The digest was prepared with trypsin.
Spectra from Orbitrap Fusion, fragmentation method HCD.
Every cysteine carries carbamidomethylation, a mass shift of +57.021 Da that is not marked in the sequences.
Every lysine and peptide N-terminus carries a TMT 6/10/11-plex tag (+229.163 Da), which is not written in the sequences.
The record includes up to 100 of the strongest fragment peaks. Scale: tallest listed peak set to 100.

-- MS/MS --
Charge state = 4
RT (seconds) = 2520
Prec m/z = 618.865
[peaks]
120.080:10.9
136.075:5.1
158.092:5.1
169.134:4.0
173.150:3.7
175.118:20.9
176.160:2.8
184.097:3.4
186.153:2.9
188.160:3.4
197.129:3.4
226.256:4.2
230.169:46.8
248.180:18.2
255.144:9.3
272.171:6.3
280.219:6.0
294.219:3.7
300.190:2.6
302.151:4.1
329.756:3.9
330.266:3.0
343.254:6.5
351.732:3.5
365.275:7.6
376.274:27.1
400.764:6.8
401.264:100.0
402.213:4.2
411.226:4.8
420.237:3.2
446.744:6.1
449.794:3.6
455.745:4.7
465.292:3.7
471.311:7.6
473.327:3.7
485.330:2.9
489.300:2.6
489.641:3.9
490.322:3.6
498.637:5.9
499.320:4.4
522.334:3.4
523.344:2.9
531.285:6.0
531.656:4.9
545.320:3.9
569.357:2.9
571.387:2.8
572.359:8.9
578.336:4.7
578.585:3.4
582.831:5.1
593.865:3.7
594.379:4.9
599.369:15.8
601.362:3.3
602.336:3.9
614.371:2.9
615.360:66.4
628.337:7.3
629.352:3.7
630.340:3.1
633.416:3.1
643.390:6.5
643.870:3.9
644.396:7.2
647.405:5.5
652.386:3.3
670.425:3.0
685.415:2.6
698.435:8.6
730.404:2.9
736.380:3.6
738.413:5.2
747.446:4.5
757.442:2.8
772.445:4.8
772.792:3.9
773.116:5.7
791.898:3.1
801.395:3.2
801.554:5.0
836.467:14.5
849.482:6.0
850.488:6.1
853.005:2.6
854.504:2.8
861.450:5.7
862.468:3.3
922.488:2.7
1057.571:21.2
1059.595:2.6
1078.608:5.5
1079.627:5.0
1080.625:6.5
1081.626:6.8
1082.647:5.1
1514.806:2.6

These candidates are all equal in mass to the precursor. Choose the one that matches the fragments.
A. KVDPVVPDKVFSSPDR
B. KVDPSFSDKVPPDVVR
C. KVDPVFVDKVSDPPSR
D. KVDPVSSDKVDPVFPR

D - KVDPVSSDKVDPVFPR.

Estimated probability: 0.99
Ions assigned: 175.118 y(1)+ +R; 272.171 y(2)+ +P; 615.360 y(5)+ +PVF; 593.865 y(8)++ +KVD; 738.413 y(11)++ +SSD; 836.467 y(13)++ +PV; 629.352 y(15)+++ +VD; 294.219 b(1)++ +K; 401.264 b(3)++ +VD; 449.794 b(4)++ +P; 499.320 b(5)++ +V; 643.870 b(8)++ +SSD; 652.386 b(12)+++; 685.415 b(13)+++ +V; 158.092 y(1)-NH3+; 255.144 y(2)-NH3+; 402.213 y(3)-NH3+; 490.322 b(5)-H2O++; 614.371 parent-H2O++++; 411.226 VDPV internal; 572.359 DKV internal; 120.080 Imm-F; 230.169 cleaved tag